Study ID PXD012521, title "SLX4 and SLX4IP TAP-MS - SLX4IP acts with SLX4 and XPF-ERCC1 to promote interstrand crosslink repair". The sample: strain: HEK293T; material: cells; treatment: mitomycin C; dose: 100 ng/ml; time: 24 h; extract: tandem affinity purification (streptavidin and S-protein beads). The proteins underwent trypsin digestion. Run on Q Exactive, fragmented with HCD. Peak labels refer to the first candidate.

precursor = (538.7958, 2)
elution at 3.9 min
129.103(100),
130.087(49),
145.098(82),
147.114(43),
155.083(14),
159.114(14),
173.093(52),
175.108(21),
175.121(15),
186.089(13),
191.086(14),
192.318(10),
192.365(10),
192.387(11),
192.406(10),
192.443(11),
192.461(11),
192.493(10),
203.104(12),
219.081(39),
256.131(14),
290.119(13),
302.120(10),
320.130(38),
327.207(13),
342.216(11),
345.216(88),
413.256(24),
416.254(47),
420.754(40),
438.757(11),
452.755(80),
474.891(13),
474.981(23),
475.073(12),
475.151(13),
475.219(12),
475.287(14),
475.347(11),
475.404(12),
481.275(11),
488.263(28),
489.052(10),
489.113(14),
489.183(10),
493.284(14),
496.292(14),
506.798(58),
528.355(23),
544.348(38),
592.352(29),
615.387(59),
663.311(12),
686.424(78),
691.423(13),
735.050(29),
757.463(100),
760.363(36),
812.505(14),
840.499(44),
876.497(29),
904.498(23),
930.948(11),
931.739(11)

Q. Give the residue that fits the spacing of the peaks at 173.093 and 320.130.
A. Taking the difference yields 147.037, in agreement with methionine (M) with oxidation, residue mass 147.035.

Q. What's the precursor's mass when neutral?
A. From (m/z − 1.00728) × 2 we get 1075.577 Da.

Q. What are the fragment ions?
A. 147.114: y1 +K, 345.216: y3 +PT, 416.254: y4 +A, 544.348: y5 +K, 615.387: y6 +A, 686.424: y7 +A, 757.463: y8 +A, 904.498: y9 +M[Oxidation], 452.755: y9++, 173.093: b2 +TA, 320.130: b3 +M[Oxidation], 129.103: y1-H2O, 130.087: y1-NH3, 327.207: y3-H2O, 840.499: y9-CH4SO, 420.754: y9-CH4SO++, 155.083: b2-H2O, 256.131: b3-CH4SO, 302.120: b3-H2O, 145.098: a2, 506.798: p-CH4SO++, 191.086: int AM[Oxidation]-CO, 219.081: int AM[Oxidation], 290.119: int AM[Oxidation]A, 342.216: int AAAK

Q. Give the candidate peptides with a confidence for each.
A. TAM[Oxidation]AAAKAPTK
Confidence in the match: 0.99
Lower-ranked matches: -

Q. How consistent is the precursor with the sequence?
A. From the calculated m/z, 538.7921, an error of +6.9 ppm follows.

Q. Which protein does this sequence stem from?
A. Large ribosomal subunit protein eL24 (RPL24, P83731), residues 125 to 135.

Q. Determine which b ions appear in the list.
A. b2 and b3.

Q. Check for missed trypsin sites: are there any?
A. Missed sites: 1, after K7.